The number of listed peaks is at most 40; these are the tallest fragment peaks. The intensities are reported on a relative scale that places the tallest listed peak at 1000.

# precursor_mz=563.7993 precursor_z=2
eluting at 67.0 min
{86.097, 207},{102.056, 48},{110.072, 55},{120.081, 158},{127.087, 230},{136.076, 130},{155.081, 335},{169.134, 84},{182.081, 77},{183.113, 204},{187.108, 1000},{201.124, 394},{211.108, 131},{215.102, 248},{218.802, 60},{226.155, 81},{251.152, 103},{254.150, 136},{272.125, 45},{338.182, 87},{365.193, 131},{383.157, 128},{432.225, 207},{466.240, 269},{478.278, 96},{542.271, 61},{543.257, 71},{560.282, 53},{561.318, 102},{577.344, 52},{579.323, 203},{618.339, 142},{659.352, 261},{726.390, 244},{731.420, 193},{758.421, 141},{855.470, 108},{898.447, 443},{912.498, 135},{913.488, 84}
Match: DVGPVVQHIY
Confidence: 99%
Chemical formula: C52H79N13O15 | Calculated monoisotopic mass: 1125.5819 Da | Error: +1.9 ppm | Share of listed intensity explained: 47% | Bond coverage: 7 of 9 | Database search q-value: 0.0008 | Protein match: Integrin alpha-V (ITGAV, P06756) | Location: 801-810 | Precursor neutral mass: 1125.584 Da | Stretches of unproven order: D1-V2, H8-I9
What each peak is: 187.108 is a2 | 659.352 is y5 | 215.102 is b2 | 432.225 is y3 | 86.097 is immonium L/I | 758.421 is y6 | 254.150 is internal-VGP | 912.498 is y8 | 365.193 is internal-VQH | 136.076 is immonium Y | 855.470 is y7 | 561.318 is internal-PVVQH | 478.278 is internal-VQHI | 182.081 is y1 | 543.257 is y4-NH3 | 542.271 is y4-H2O | 110.072 is immonium H | 560.282 is y4 | 272.125 is b3

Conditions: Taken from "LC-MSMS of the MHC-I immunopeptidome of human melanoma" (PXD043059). The biological source of the sample is Homo sapiens. Conditions of this sample: extract: MHC class I immunoprecipitated peptides. No enzymatic digestion preceded the measurement of these peptides. These spectra were measured on orbitrap.